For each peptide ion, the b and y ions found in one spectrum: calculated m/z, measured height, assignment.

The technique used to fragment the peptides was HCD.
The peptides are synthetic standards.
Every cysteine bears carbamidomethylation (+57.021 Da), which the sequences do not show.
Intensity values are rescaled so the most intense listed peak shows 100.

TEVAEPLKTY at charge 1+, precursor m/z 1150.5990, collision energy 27
• 231.10;5 "b2"
• 330.17;6 "b3"
• 401.20;5 "b4"
• 411.22;19 "y3"
• 524.31;3 "y4"
• 530.25;12 "b5"
• 621.36;100 "y5"
• 627.30;6 "b6"
• 740.38;12 "b7"
• 750.40;7 "y6"
• 821.44;9 "y7"
• 868.48;9 "b8"
• 920.51;13 "y8"
• 969.53;36 "b9"

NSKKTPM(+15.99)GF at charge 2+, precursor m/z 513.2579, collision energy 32
• 166.09;36 "y1"
• 202.08;33 "b2"
• 223.11;53 "y2"
• 330.18;9 "b3"
• 370.14;17 "y3"
• 402.21;17 "b7²⁺"
• 412.72;31 "y7²⁺"
• 430.72;15 "b8²⁺"
• 456.24;97 "y8²⁺"
• 458.27;24 "b4"
• 467.20;100 "y4"
• 559.32;41 "b5"
• 568.24;28 "y5"
• 656.37;5 "b6"
• 696.34;59 "y6"
• 803.41;5 "b7"
• 824.43;56 "y7"
• 860.43;4 "b8"
• 911.47;24 "y8"

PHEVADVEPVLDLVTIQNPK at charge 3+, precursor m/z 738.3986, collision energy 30
• 147.11;5 "y1"
• 235.12;9 "b2"
• 244.17;19 "y2"
• 325.15;1 "b6²⁺"
• 358.21;25 "y3"
• 364.16;6 "b3"
• 374.68;3 "b7²⁺"
• 439.21;11 "b8²⁺"
• 463.23;9 "b4"
• 486.27;26 "y4"
• 487.73;53 "b9²⁺"
• 534.27;11 "b5"
• 537.27;18 "b10²⁺"
• 593.81;11 "b11²⁺"
• 599.35;31 "y5"
• 649.29;21 "b6"
• 651.32;60 "b12²⁺"
• 668.90;9 "y12²⁺"
• 700.40;99 "y6"
• 707.86;13 "b13²⁺"
• 748.36;33 "b7"
• 799.47;64 "y7"
• 807.92;4 "b15²⁺"
• 877.41;100 "b8"
• 912.55;17 "y8"
• 974.46;2 "b9"
• 1027.58;40 "y9"
• 1073.53;23 "b10"
• 1140.66;21 "y10"
• 1186.61;7 "b11"
• 1239.73;3 "y11"
• 1301.64;19 "b12"
• 1336.78;5 "y12"
• 1414.72;5 "b13"

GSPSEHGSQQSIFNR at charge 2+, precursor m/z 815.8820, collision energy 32
• 145.06;1 "b2"
• 175.12;8 "y1"
• 242.11;1 "b3"
• 289.16;7 "y2"
• 329.15;2 "b4"
• 436.23;16 "y3"
• 458.19;3 "b5"
• 549.31;5 "y4"
• 587.29;48 "y10²⁺"
• 595.25;15 "b6"
• 636.35;12 "y5"
• 651.81;6 "y11²⁺"
• 652.27;5 "b7"
• 695.33;7 "y12²⁺"
• 739.30;4 "b8"
• 743.86;100 "y13²⁺"
• 764.40;10 "y6"
• 787.37;7 "y14²⁺"
• 867.36;3 "b9"
• 892.46;9 "y7"
• 979.50;20 "y8"
• 995.42;4 "b10"
• 1036.52;76 "y9"
• 1082.45;3 "b11"
• 1173.58;31 "y10"
• 1195.53;3 "b12"
• 1302.62;5 "y11"
• 1342.60;2 "b13"
• 1389.65;9 "y12"
• 1456.65;2 "b14"
• 1486.70;2 "y13"

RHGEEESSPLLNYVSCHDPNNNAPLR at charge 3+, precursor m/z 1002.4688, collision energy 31
• 175.12;7 "y1"
• 294.17;3 "b2"
• 385.26;14 "y3"
• 413.18;2 "b7²⁺"
• 456.29;7 "y4"
• 456.69;3 "b8²⁺"
• 480.23;3 "b4"
• 505.22;7 "b9²⁺"
• 561.76;20 "b10²⁺"
• 570.34;3 "y5"
• 574.28;8 "y10²⁺"
• 609.27;3 "b5"
• 618.30;14 "b11²⁺"
• 654.30;6 "y11²⁺"
• 675.33;27 "b12²⁺"
• 684.38;4 "y6"
• 697.82;10 "y12²⁺"
• 738.32;4 "b6"
• 747.35;5 "y13²⁺"
• 756.86;20 "b13²⁺"
• 806.39;6 "b14²⁺"
• 825.35;3 "b7"
• 828.88;4 "y14²⁺"
• 849.91;3 "b15²⁺"
• 885.90;5 "y15²⁺"
• 895.47;100 "y8"
• 912.38;23 "b8"
• 1010.50;22 "y9"
• 1055.97;17 "b18²⁺"
• 1122.52;14 "b10"
• 1147.56;13 "y10"
• 1235.60;11 "b11"
• 1307.59;6 "y11"
• 1349.64;9 "b12"
• 1394.62;23 "y12"
• 1493.69;7 "y13"
• 1512.71;4 "b13"
• 1611.78;6 "b14"
• 1656.75;3 "y14"
• 1770.80;3 "y15"

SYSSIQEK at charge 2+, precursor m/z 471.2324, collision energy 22
• 147.11;1 "y1"
• 251.10;29 "b2"
• 276.16;2 "y2"
• 338.13;4 "b3"
• 346.18;1 "y6²⁺"
• 404.21;3 "y3"
• 425.17;1 "b4"
• 427.72;4 "y7²⁺"
• 517.30;3 "y4"
• 538.25;1 "b5"
• 604.33;13 "y5"
• 691.36;100 "y6"
• 795.35;1 "b7"
• 854.43;2 "y7"

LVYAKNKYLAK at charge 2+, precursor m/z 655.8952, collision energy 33
• 147.11;45 "y1"
• 213.16;77 "b2"
• 218.15;47 "y2"
• 331.23;14 "y3"
• 376.22;23 "b3"
• 432.77;13 "y7²⁺"
• 447.26;7 "b4"
• 468.29;24 "y8²⁺"
• 494.30;25 "y4"
• 549.82;100 "y9²⁺"
• 575.36;3 "b5"
• 599.35;32 "y10²⁺"
• 622.39;15 "y5"
• 689.40;4 "b6"
• 736.44;49 "y6"
• 817.49;5 "b7"
• 864.53;46 "y7"
• 935.57;50 "y8"
• 980.56;11 "b8"
• 1093.64;9 "b9"
• 1098.63;77 "y9"
• 1164.68;8 "b10"
• 1197.70;4 "y10"

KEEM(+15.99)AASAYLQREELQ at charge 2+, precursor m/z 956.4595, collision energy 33
• 147.08;60 "y1"
• 258.14;37 "b2"
• 260.16;32 "y2"
• 387.19;42 "b3"
• 389.20;3 "y3"
• 518.25;4 "y4"
• 534.22;10 "b4"
• 605.26;18 "b5"
• 674.35;42 "y5"
• 676.30;23 "b6"
• 697.84;8 "b12²⁺"
• 762.36;15 "b13²⁺"
• 763.33;10 "b7"
• 802.41;48 "y6"
• 826.88;47 "b14²⁺"
• 827.89;15 "y14²⁺"
• 834.37;11 "b8"
• 883.42;33 "b15²⁺"
• 915.49;77 "y7"
• 997.43;8 "b9"
• 1078.55;70 "y8"
• 1110.51;6 "b10"
• 1149.59;61 "y9"
• 1236.62;100 "y10"
• 1307.66;61 "y11"
• 1378.70;42 "y12"

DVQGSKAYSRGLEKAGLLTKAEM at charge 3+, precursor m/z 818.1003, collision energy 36
• 150.06;29 "y1"
• 215.10;100 "b2"
• 279.10;12 "y2"
• 343.16;39 "b3"
• 350.14;9 "y3"
• 400.18;25 "b4"
• 478.23;63 "y4"
• 487.21;12 "b5"
• 579.28;34 "y5"
• 631.83;7 "b12²⁺"
• 686.35;16 "b7"
• 692.36;13 "y6"
• 696.35;20 "b13²⁺"
• 760.40;28 "b14²⁺"
• 795.92;16 "b15²⁺"
• 802.45;12 "y15²⁺"
• 824.43;21 "b16²⁺"
• 919.50;19 "y17²⁺"
• 937.51;34 "b18²⁺"
• 988.03;18 "b19²⁺"
• 1027.06;10 "y19²⁺"
• 1055.57;32 "y20²⁺"
• 1119.60;15 "y21²⁺"

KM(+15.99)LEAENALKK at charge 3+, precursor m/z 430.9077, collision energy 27
• 147.11;34 "y1"
• 230.17;13 "y4²⁺"
• 259.64;13 "b4²⁺"
• 275.21;24 "y2"
• 276.14;8 "b2"
• 287.19;44 "y5²⁺"
• 351.71;11 "y6²⁺"
• 359.68;6 "b6²⁺"
• 387.23;15 "y7²⁺"
• 388.29;54 "y3"
• 389.22;26 "b3"
• 416.70;10 "b7²⁺"
• 451.75;5 "y8²⁺"
• 459.33;63 "y4"
• 508.29;20 "y9²⁺"
• 518.26;66 "b4"
• 572.81;8 "b10²⁺"
• 573.37;95 "y5"
• 581.81;63 "y10²⁺"
• 589.30;100 "b5"
• 702.41;23 "y6"
• 718.34;50 "b6"
• 773.45;20 "y7"
• 832.39;18 "b7"
• 902.49;13 "y8"
• 903.42;10 "b8"
• 1016.51;6 "b9"

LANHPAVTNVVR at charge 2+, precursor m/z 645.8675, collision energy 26
• 175.12;8 "y1"
• 185.13;3 "b2"
• 274.19;1 "y2"
• 299.17;5 "b3"
• 373.26;1 "y3"
• 428.26;8 "y8²⁺"
• 436.23;49 "b4"
• 459.74;1 "b9²⁺"
• 487.30;2 "y4"
• 496.79;29 "y9²⁺"
• 509.28;1 "b10²⁺"
• 533.28;2 "b5"
• 553.81;21 "y10²⁺"
• 558.81;1 "b11²⁺"
• 588.35;7 "y5"
• 589.33;11 "y11²⁺"
• 604.32;2 "b6"
• 687.41;4 "y6"
• 703.39;3 "b7"
• 758.45;7 "y7"
• 804.44;1 "b8"
• 855.50;100 "y8"
• 918.48;1 "b9"
• 992.56;4 "y9"
• 1017.55;1 "b10"
• 1106.61;1 "y10"
• 1116.62;2 "b11"